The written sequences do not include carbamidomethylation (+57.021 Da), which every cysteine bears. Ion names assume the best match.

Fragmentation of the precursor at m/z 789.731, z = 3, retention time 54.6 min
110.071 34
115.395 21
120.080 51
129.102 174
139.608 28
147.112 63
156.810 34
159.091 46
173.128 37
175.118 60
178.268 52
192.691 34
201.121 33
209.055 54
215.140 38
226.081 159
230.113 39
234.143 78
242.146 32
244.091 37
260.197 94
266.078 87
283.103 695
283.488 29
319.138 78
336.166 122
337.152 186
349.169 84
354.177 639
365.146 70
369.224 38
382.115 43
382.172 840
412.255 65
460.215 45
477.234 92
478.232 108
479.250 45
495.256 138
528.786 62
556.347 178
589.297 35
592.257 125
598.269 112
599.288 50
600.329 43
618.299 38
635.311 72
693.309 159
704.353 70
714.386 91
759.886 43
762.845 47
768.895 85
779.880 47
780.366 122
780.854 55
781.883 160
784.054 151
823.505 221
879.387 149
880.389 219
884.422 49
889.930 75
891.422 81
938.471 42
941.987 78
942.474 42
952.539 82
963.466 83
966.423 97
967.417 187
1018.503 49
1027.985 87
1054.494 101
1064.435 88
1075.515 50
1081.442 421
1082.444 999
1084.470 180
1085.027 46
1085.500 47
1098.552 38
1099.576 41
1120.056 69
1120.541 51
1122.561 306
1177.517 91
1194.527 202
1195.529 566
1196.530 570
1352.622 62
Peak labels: {"129.10": "y1-H2O", "784.05": "precursor-NH3³⁺", "1054.49": "b20²⁺", "260.20": "y2", "1027.99": "y19²⁺", "963.47": "y18²⁺", "889.93": "b17²⁺", "635.31": "y11²⁺", "704.35": "y6", "1120.06": "y21²⁺", "147.11": "y1", "1075.52": "y20-H2O²⁺", "884.42": "y16²⁺", "1018.50": "y9", "600.33": "b6", "110.07": "imm(H)"}
Candidate: KALESAIANAEHNNSLDVDDLK
P(correct): 90%
Next best: none in contention
Molecular formula: C99H163N29O38
Precursor neutral mass: 2366.171 Da

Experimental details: The protease used was trypsin. Which instrument and fragmentation? LTQ Orbitrap and HCD.